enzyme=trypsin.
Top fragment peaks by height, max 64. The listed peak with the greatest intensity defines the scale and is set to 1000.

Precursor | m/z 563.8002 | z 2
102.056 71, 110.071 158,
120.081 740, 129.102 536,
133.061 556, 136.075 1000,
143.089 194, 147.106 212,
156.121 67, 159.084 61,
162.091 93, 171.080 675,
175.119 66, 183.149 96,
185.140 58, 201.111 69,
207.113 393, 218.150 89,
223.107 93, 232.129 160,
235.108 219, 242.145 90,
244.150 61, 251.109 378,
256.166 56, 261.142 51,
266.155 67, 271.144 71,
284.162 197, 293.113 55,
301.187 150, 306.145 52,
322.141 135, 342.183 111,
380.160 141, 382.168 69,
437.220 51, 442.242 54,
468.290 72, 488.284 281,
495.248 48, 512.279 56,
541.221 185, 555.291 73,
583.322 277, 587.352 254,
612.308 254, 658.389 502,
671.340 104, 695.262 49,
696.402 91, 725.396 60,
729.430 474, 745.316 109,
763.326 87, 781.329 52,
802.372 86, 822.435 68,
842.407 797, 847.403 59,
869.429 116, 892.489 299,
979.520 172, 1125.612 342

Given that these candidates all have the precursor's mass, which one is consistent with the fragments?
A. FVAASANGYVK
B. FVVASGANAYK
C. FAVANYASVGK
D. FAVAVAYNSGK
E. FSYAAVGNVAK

E fits best. Matching the b and y ions to the spectrum gives 1 for A, 2 for B, 1 for C, 2 for D and 8 for E.

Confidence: almost certain
Peaks accounted for: {"136.075": "imm(Y)", "120.081": "imm(F)", "129.102": "y1-H2O", "658.389": "y7", "729.430": "y8", "207.113": "a2", "892.489": "y9", "488.284": "y5", "587.352": "y6", "235.108": "b2", "979.520": "y10", "380.160": "b3-H2O", "322.141": "internal SYA", "218.150": "y2", "555.291": "p-NH3++", "306.145": "internal YAA"}